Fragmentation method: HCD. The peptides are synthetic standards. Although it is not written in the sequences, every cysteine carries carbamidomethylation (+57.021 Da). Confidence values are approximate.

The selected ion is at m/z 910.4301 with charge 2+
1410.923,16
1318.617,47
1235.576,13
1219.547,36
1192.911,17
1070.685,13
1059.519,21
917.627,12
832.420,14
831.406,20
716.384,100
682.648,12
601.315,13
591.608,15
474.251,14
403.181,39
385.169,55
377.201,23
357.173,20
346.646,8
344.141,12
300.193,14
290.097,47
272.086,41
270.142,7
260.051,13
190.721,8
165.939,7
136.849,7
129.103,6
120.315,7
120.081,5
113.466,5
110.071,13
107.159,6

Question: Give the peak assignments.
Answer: 129.10 y1-H2O, 272.09 b3-H2O, 290.10 b3, 300.19 int. SLV, 377.20 y3, 385.17 b4-H2O, 403.18 b4, 601.32 b6, 716.38 y6, 831.41 y7, 1059.52 y9, 1219.55 y10, 1318.62 y11

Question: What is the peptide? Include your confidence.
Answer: SDSLVVCEVDPELTEK
Probability: 0.99

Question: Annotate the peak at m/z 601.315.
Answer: m/z 601.315 = b6; the first 6 residues (SDSLVV), charge 1+.

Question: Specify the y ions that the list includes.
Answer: y3, y6, y7, y9, y10 and y11.

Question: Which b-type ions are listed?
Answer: b3, b4 and b6.